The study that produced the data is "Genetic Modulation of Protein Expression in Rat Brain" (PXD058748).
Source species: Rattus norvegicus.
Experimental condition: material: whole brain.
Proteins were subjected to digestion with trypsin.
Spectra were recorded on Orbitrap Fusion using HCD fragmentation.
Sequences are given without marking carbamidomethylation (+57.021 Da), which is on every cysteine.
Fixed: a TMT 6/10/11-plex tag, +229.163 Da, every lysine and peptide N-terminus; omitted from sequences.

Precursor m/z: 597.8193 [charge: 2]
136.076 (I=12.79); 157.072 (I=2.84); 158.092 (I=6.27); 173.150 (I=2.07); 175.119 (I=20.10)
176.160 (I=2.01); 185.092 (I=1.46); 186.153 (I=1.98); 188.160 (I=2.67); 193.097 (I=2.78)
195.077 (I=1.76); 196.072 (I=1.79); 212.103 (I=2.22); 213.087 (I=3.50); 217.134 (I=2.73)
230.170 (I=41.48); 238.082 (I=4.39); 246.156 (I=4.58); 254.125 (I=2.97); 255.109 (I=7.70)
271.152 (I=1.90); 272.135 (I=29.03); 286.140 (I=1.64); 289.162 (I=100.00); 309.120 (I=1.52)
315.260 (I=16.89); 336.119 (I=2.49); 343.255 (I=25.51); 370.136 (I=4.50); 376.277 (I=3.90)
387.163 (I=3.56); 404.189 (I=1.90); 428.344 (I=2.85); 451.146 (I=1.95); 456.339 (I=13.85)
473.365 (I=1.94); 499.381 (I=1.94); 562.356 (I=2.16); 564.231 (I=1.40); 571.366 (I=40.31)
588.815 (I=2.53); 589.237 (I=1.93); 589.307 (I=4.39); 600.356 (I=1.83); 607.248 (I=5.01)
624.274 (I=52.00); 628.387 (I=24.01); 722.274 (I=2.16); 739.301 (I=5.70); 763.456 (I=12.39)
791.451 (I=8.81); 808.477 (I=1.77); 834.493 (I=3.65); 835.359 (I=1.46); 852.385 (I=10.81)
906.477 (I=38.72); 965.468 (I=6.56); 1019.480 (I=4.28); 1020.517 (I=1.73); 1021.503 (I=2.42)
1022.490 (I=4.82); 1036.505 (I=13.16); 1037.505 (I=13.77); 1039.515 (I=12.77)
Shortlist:
- LLDGYDNR (99%)
Modifications: only the fixed ones | Precursor error: -0.2 ppm | Cleavages seen: 7 of 7 | Observed mass: 1193.624 Da | Order not fixed by the main ion series: none
Matched peaks:
136.076 (I=12.79) [imm(Y)]; 157.072 (I=2.84) [?]; 158.092 (I=6.27) [y(1)-NH3]; 173.150 (I=2.07) [?]; 175.119 (I=20.10) [y(1)]
176.160 (I=2.01) [?]; 185.092 (I=1.46) [?]; 186.153 (I=1.98) [?]; 188.160 (I=2.67) [?]; 193.097 (I=2.78) [?]
195.077 (I=1.76) [?]; 196.072 (I=1.79) [?]; 212.103 (I=2.22) [?]; 213.087 (I=3.50) [?]; 217.134 (I=2.73) [?]
230.170 (I=41.48) [cleaved tag]; 238.082 (I=4.39) [?]; 246.156 (I=4.58) [?]; 254.125 (I=2.97) [?]; 255.109 (I=7.70) [?]
271.152 (I=1.90) [y(2)-H2O]; 272.135 (I=29.03) [y(2)-NH3]; 286.140 (I=1.64) [LDG internal]; 289.162 (I=100.00) [y(2)]; 309.120 (I=1.52) [?]
315.260 (I=16.89) [a(1)]; 336.119 (I=2.49) [DGY internal]; 343.255 (I=25.51) [b(1)]; 370.136 (I=4.50) [?]; 376.277 (I=3.90) [?]
387.163 (I=3.56) [y(3)-NH3]; 404.189 (I=1.90) [y(3)]; 428.344 (I=2.85) [a(2)]; 451.146 (I=1.95) [DGYD internal]; 456.339 (I=13.85) [b(2)]
473.365 (I=1.94) [?]; 499.381 (I=1.94) [?]; 562.356 (I=2.16) [?]; 564.231 (I=1.40) [?]; 571.366 (I=40.31) [b(3)]
588.815 (I=2.53) [prec-H2O++]; 589.237 (I=1.93) [?]; 589.307 (I=4.39) [prec-NH3++]; 600.356 (I=1.83) [?]; 607.248 (I=5.01) [y(5)-NH3]
624.274 (I=52.00) [y(5)]; 628.387 (I=24.01) [b(4)]; 722.274 (I=2.16) [y(6)-NH3]; 739.301 (I=5.70) [y(6)]; 763.456 (I=12.39) [a(5)]
791.451 (I=8.81) [b(5)]; 808.477 (I=1.77) [?]; 834.493 (I=3.65) [?]; 835.359 (I=1.46) [y(7)-NH3]; 852.385 (I=10.81) [y(7)]
906.477 (I=38.72) [b(6)]; 965.468 (I=6.56) [?]; 1019.480 (I=4.28) [?]; 1020.517 (I=1.73) [b(7)]; 1021.503 (I=2.42) [?]
1022.490 (I=4.82) [?]; 1036.505 (I=13.16) [?]; 1037.505 (I=13.77) [?]; 1039.515 (I=12.77) [?]